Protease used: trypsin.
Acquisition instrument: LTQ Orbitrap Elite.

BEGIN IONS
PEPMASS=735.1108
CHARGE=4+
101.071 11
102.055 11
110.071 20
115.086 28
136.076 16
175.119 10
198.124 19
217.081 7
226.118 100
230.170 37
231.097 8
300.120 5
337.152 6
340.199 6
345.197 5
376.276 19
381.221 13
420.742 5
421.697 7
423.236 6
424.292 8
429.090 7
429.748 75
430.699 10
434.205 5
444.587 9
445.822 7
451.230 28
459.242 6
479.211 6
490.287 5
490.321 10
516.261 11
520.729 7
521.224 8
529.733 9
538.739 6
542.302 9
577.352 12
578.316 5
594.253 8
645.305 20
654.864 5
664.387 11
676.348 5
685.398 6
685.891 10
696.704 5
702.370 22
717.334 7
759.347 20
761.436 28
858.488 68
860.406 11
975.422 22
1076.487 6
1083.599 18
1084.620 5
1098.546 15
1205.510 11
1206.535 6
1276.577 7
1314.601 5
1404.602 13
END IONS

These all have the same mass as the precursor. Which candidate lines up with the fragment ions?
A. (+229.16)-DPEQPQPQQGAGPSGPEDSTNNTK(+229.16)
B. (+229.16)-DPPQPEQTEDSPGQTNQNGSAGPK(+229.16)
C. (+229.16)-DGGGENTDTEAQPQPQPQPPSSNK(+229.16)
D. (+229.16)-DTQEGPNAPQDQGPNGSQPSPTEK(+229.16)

Answer: C
The matched b and y ions number 2 for A, 2 for B, 19 for C and 2 for D.

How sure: 0.99
What each peak is: {"internal QP": 226.118, "y6²⁺": 429.748, "y6": 858.488, "tag ion": 230.170, "y5": 761.436, "internal QPQP": 451.230, "b8": 975.422, "b6": 759.347, "b5": 645.305, "internal QP-CO": 198.124, "y1": 376.276, "y8": 1083.599, "b12": 1404.602, "y5²⁺": 381.221, "y3": 577.352, "b4": 516.261, "y4": 664.387, "immonium Q": 101.071, "b10": 1205.510, "immonium E": 102.055, "y2": 490.321, "y8²⁺": 542.302, "internal TE": 231.097, "internal TD": 217.081, "b3": 459.242, "y10²⁺": 654.864, "b1": 345.197, "y6-H2O²⁺": 420.742}